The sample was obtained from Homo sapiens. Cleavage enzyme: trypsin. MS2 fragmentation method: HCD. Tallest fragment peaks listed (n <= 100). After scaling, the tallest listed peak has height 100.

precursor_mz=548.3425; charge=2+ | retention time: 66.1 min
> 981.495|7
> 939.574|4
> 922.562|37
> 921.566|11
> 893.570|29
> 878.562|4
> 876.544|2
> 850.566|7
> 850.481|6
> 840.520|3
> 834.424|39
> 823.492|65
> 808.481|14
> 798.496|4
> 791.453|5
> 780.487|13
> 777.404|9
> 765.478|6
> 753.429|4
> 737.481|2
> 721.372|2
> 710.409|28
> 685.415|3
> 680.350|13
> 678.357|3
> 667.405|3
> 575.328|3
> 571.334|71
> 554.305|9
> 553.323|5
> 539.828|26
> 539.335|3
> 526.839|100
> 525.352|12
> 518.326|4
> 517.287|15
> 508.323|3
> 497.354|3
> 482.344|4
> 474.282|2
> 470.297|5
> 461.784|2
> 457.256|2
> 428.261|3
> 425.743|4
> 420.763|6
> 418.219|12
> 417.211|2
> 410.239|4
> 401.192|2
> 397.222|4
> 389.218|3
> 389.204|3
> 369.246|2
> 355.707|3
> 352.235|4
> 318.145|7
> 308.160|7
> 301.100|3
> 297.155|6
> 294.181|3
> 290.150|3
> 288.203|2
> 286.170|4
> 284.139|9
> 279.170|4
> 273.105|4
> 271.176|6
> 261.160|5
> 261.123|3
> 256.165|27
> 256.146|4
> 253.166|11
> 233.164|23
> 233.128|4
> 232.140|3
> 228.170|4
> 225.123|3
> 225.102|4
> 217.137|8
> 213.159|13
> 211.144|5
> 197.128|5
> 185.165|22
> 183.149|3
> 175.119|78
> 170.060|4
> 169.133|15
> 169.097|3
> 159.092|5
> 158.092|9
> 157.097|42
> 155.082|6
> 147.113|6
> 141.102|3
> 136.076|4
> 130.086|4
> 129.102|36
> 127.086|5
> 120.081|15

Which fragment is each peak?
175.119 (y1), 288.203 (y2), 474.282 (y3), 571.334 (y4), 286.170 (y4^2+), 840.520 (y6), 420.763 (y6^2+), 470.297 (y7^2+), 157.097 (b1), 256.165 (b2), 369.246 (b3), 525.352 (b4), 808.481 (b6), 921.566 (b7), 158.092 (y1-NH3), 271.176 (y2-NH3), 457.256 (y3-NH3), 553.323 (y4-H2O), 554.305 (y4-NH3), 710.409 (y5-NH3), 355.707 (y5-NH3^2+), 823.492 (y6-NH3), 922.562 (y7-NH3), 461.784 (y7-NH3^2+), 508.323 (b4-NH3), 791.453 (b6-NH3), 129.102 (a1), 228.170 (a2), 497.354 (a4), 780.487 (a6), 893.570 (a7), 539.335 (precursor-H2O^2+), 539.828 (precursor-NH3^2+), 185.165 (internal VL-CO), 213.159 (internal VL), 256.146 (internal PW-CO), 284.139 (internal PW), 397.222 (internal PWI), 159.092 (W immonium)

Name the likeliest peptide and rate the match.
{"(+43.01)-LVLRPWIR": 0.99}

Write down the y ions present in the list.
y1, y2, y3, y4, y6 and y7.

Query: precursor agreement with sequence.
Computed m/z 548.3429, giving -0.8 ppm error.

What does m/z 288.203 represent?
The annotation at m/z 288.203 is y2, which stands for the last 2 residues (IR), charge 1+.

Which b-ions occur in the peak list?
b1, b2, b3, b4, b6 and b7.